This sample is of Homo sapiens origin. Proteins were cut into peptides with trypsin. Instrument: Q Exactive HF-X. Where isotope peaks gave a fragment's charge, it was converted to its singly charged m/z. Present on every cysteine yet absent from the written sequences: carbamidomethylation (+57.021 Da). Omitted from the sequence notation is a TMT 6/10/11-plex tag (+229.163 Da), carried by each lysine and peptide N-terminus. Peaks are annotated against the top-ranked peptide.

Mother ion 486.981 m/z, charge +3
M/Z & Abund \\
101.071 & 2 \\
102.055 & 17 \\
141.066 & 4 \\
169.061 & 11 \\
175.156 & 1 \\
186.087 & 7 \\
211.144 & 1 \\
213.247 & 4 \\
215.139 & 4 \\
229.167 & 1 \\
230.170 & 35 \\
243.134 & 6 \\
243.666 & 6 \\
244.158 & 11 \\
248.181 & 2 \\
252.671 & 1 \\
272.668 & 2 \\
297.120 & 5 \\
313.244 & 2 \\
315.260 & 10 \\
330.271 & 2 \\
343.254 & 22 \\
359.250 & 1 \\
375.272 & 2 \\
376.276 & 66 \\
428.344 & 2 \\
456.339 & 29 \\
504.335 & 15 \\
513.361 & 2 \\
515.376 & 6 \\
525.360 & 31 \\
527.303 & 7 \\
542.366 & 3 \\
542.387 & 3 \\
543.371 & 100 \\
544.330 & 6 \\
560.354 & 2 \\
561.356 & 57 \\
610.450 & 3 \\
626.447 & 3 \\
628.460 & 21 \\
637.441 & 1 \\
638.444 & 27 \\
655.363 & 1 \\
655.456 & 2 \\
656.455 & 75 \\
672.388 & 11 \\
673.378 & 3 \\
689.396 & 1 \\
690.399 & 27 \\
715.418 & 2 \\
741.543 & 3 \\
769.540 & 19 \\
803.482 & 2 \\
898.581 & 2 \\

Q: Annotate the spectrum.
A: 376.276 = y1, 504.335 = y2, 252.671 = y2²⁺, 561.356 = y3, 690.399 = y4, 803.482 = y5, 343.254 = b1, 456.339 = b2, 543.371 = b3, 656.455 = b4, 769.540 = b5, 898.581 = b6, 359.250 = y1-NH3, 244.158 = y2-NH3²⁺, 544.330 = y3-NH3, 272.668 = y3-NH3²⁺, 672.388 = y4-H2O, 673.378 = y4-NH3, 525.360 = b3-H2O, 638.444 = b4-H2O, 315.260 = a1, 428.344 = a2, 515.376 = a3, 628.460 = a4, 741.543 = a5, 186.087 = internal GQ, 215.139 = internal LE-CO, 243.134 = internal LE, 101.071 = imm Q, 102.055 = imm E, 230.170 = intact tag

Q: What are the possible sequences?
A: ILSLLEGQK (prob. 99%)